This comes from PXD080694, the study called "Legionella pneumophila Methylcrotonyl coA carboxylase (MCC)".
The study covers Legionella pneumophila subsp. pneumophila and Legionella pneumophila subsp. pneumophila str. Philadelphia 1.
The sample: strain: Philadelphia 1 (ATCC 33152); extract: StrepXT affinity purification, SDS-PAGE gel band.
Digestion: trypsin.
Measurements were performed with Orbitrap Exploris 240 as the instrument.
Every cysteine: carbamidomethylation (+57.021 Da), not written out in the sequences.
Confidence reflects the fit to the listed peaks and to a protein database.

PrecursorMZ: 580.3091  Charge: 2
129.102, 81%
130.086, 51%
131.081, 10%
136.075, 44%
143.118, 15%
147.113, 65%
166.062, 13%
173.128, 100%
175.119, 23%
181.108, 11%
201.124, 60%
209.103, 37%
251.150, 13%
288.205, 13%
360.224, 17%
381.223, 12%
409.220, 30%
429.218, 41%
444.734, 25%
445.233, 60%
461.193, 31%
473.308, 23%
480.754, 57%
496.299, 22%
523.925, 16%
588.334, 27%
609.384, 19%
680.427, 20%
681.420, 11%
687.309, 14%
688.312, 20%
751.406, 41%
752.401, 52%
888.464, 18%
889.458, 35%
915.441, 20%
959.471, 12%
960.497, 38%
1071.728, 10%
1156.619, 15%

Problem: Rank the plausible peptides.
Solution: SLAHYDIGGVK
Certainty: high, 99%
Other possibilities: none

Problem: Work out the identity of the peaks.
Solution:
129.102	y(1)-18
130.086	y(1)-17
136.075	immonium Y
147.113	y(1)
173.128	a(2)
181.108	AH-28 internal
201.124	b(2)
209.103	AH internal
360.224	y(4)
381.223	a(4)
409.220	b(4)
429.218	b(8)(2+)
444.734	y(8)(2+)
473.308	y(5)
588.334	y(6)
687.309	b(6)
751.406	y(7)
888.464	y(8)

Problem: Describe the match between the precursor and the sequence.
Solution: The expected m/z is 580.3089, making the error +0.3 ppm.

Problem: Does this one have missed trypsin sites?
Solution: Count: 0.

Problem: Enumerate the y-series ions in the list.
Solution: y1, y4, y5, y6, y7 and y8.

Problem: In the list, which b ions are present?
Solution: b2, b4, b6 and b8.